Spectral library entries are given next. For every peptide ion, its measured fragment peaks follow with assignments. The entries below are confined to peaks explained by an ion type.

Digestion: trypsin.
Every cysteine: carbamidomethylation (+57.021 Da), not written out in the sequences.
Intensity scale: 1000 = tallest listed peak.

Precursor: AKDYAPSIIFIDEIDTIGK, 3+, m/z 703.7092
-----
102.055: 103 <imm(E)>
120.081: 1000 <imm(F)>
129.102: 312 <y1-H2O>
130.086: 118 <y1-NH3>
136.076: 528 <imm(Y)>
147.113: 245 <y1>
169.097: 84 <internal AP>
171.113: 90 <internal IG>
183.112: 50 <b2-NH3>
186.123: 114 <y2-H2O>
187.144: 184 <internal TI-CO>
197.128: 84 <internal TI-H2O>
199.180: 124 <internal II-CO>
200.139: 84 <b2>
201.123: 179 <y4-NH3++>
204.134: 179 <y2>
215.139: 183 <internal TI>
227.175: 90 <internal II>
229.118: 90 <internal ID>
233.164: 222 <internal IF-CO>
243.133: 48 <internal EI>
245.077: 77 <internal DE>
261.159: 129 <internal IF>
317.218: 110 <y3>
358.160: 88 <internal IDE>
418.265: 148 <y4>
473.187: 76 <internal DEID>
533.291: 121 <y5>
549.266: 154 <b5>
646.373: 78 <y6>
715.337: 110 <b7-H2O>
733.349: 112 <b7>
775.418: 184 <y7>
828.416: 91 <b8-H2O>
846.433: 499 <b8>
890.444: 524 <y8>
959.515: 221 <b9>
1003.531: 289 <y9>
1106.587: 120 <b10>
1150.595: 232 <y10>
-----
Confidence: 99%

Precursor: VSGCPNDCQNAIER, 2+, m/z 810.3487
-----
101.072: 18 <imm(Q)>
133.043: 155 <imm(C(cam))>
159.113: 23 <a2>
175.119: 109 <y1>
187.108: 134 <b2>
190.064: 34 <internal GC-CO>
212.103: 22 <internal PN>
218.059: 32 <internal GC>
226.118: 73 <b3-H2O>
304.161: 148 <y2>
305.091: 79 <internal SGC>
327.130: 34 <internal PND>
376.164: 144 <a4>
404.159: 140 <b4>
417.245: 62 <y3>
488.281: 79 <y4>
600.258: 146 <y10-NH3++>
602.323: 104 <y5>
608.772: 723 <y10++>
615.221: 19 <internal PNDCQ>
679.780: 33 <y11-H2O++>
680.273: 26 <y11-NH3++>
688.787: 85 <y11++>
730.383: 77 <y6>
890.415: 172 <y7>
1005.440: 150 <y8>
1119.484: 158 <y9>
1199.512: 27 <y10-NH3>
1216.536: 1000 <y10>
1433.590: 73 <y12>
-----
Confidence: 99%